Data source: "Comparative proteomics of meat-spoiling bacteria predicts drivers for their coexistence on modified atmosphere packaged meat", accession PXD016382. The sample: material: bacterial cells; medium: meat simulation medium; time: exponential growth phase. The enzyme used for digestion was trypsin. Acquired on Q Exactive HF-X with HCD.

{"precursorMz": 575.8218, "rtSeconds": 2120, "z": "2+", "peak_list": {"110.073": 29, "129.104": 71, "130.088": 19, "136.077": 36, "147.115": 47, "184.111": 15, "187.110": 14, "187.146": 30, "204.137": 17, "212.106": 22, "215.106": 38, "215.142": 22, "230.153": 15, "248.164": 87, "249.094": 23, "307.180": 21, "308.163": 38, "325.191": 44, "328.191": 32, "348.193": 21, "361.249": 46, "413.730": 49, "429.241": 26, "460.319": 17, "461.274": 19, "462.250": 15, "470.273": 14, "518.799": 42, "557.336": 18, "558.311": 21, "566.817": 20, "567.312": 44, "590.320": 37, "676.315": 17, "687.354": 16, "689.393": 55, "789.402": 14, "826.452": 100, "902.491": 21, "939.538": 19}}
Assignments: 147.115 is y1, 204.137 is y2, 348.193 is y4, 461.274 is y5, 590.320 is y6, 689.393 is y7, 826.452 is y8, 413.730 is y8 2+, 939.538 is y9, 470.273 is y9 2+, 518.799 is y10 2+, 212.106 is b2, 325.191 is b3, 462.250 is b4, 129.104 is y1-H2O, 130.088 is y1-NH3, 187.110 is y2-NH3, 307.180 is b3-H2O, 308.163 is b3-NH3, 184.111 is a2, 566.817 is prec-H2O 2+, 567.312 is prec-NH3 2+, 110.073 is imm(H)
Top candidate: NPIHVEIGSGK (99%)
Modifications: none | Theoretical neutral mass: 1149.6142 Da | Precursor mass error: +12.9 ppm | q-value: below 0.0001 | Protein match: tRNA (guanine-N(7)-)-methyltransferase (trmB, A0AB35FWL5) | Precursor neutral mass: 1149.629 Da | Order not shown by the fragments: G8-S9